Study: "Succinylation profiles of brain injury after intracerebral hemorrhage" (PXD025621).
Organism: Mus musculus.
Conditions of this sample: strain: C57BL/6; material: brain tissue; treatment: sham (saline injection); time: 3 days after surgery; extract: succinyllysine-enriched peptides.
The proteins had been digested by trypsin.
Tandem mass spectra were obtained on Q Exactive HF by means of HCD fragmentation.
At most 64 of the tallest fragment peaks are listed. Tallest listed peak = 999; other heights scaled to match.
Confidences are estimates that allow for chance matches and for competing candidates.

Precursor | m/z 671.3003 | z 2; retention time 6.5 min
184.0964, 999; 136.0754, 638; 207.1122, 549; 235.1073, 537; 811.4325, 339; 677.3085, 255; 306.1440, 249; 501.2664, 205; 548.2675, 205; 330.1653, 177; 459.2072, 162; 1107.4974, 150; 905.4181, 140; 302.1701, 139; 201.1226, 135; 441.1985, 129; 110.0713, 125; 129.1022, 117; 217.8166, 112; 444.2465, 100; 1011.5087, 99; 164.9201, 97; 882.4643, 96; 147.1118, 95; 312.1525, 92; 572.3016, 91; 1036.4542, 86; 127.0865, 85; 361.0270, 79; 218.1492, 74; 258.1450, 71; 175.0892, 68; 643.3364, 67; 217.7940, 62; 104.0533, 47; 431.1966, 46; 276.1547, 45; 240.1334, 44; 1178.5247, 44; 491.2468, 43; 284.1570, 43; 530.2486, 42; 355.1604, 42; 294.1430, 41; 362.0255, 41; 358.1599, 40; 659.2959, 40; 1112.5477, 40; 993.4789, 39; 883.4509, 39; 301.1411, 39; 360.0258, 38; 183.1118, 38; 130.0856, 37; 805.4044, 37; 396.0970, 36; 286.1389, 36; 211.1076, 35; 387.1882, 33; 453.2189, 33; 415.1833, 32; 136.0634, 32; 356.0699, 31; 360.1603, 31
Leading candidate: YAAMK(succ)EGSQEK, 0.99
Mods: succinylation on K5
Theoretical neutral mass: 1340.5918 Da
Intensity explained: 49%
Source protein: Corrinoid adenosyltransferase MMAB (Mmab, Q9D273)
Organism: Mus musculus
Precursor neutral mass: 1340.586 Da
Residues whose order the peaks leave open: S8-Q9
Matched peaks: M immonium at 104.0533; y1-H2O at 129.1022; y1-NH3 at 130.0856; Y immonium at 136.0754; y1 at 147.1118; a2 at 207.1122; b2 at 235.1073; y2-H2O at 258.1450; y2 at 276.1547; b3 at 306.1440; int. K(succ)E-CO at 330.1653; int. K(succ)E at 358.1599; int. MK(succ) at 360.1603; y3-NH3 at 387.1882; int. K(succ)EG at 415.1833; int. AMK(succ) at 431.1966; y7++ at 453.2189; y4 at 491.2468; y5-H2O at 530.2486; y5 at 548.2675; y6-H2O at 659.2959; y6 at 677.3085; y7 at 905.4181; y8 at 1036.4542; y9 at 1107.4974; y10 at 1178.5247